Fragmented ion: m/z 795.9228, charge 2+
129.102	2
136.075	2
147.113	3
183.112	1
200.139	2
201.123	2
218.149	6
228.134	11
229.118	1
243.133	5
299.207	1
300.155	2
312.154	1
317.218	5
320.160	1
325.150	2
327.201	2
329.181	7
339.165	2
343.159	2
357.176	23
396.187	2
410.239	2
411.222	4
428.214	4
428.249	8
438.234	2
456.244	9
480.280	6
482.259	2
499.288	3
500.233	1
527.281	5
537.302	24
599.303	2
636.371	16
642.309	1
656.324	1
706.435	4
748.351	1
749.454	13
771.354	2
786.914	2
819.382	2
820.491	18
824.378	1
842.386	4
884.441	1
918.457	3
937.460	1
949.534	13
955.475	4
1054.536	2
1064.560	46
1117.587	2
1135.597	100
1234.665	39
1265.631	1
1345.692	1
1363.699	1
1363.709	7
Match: GGLEVADEALVGYVAK (secure)
Modified residues: none; Molecular formula: C71H115N17O24; Calculated monoisotopic mass: 1589.8301 Da; Explained intensity: 91%; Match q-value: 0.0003; Organism: Mus musculus; Order not fixed by the main ion series: G1-L3
Marked peaks:
ion	m/z
y11	1135.597
y10	1064.560
y12	1234.665
y5	537.302
b4	357.176
y8	820.491
y6	636.371
y7	749.454
y9	949.534
b3	228.134
b5	456.244
a5	428.249
a4	329.181
y13	1363.709
y2	218.149
y4	480.280
y3	317.218
int(LE)	243.133
b6	527.281
b9	842.386
b10	955.475
a6	499.288
y1	147.113
b8	771.354
a3	200.139
y11-H2O	1117.587
precursor-H2O++	786.914
b4-H2O	339.165
y2-NH3	201.123
b5-H2O	438.234
imm Y	136.075
int(GLE)	300.155
y1-H2O	129.102
b11	1054.536
b7	642.309
b9-H2O	824.378
int(VGY)	320.160
y3-H2O	299.207
int(EV)	229.118
y13-H2O	1345.692
b10-H2O	937.460

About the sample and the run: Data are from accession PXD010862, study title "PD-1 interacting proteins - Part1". The sample was sourced from Mus musculus. Sample details: material: CD4+ effector T cells; extract: Strep-Tactin affinity purification of PD-1 complexes. Protein cleavage by trypsin. Instrument for these spectra: Orbitrap Fusion Lumos. Processing: isotope clusters collapsed and converted to charge 1; other peaks left as measured.